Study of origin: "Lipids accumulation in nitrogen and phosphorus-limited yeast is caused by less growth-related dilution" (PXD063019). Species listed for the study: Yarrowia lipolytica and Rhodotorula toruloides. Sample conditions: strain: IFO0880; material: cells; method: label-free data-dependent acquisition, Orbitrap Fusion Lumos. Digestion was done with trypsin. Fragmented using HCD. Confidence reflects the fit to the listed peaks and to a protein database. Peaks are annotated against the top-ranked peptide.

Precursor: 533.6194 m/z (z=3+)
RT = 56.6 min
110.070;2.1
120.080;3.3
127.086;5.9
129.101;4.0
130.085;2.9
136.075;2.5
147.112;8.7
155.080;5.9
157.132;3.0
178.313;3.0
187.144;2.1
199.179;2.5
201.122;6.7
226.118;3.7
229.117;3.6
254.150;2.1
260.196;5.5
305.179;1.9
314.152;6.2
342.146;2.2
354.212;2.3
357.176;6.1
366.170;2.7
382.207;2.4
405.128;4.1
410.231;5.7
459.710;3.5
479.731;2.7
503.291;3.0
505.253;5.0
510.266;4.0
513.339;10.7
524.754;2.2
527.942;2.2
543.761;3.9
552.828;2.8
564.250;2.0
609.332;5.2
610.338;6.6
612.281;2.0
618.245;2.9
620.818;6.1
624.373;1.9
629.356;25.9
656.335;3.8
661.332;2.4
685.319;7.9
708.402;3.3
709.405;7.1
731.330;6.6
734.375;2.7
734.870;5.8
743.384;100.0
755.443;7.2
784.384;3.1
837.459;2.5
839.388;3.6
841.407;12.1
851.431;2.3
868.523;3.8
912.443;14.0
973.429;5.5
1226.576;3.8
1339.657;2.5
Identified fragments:
147.112  y1
260.196  y2
513.339  y5
755.443  y7
868.523  y8
503.291  y9++
552.828  y10++
629.356  y11++
743.384  y12++
342.146  b2
731.330  b5
366.170  b5++
479.731  b7++
543.761  b8++
1339.657  b11
129.101  y1-H2O
130.085  y1-NH3
624.373  y6-NH3
734.870  y12-NH3++
612.281  b10-NH3++
661.332  b11-H2O++
314.152  a2
527.942  p-NH3+++
127.086  int(PG-CO)
155.080  int(PG)
226.118  int(QP)
254.150  int(PGV)
382.207  int(QPGV)
618.245  int(C[Nethylmaleimide]H[Oxidation]VH)
110.070  Imm-H
Top hit: LC[Nethylmaleimide]H[Oxidation]VHLNQPGVLK (fairly high)
PTMs: N-ethylmaleimide on C2 and oxidation on H3
Molecular formula: C71H115N21O19S
Share of listed intensity explained: 61%
Bonds covered: 10 of 12
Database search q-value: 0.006
Order not fixed by the main ion series: P9-V11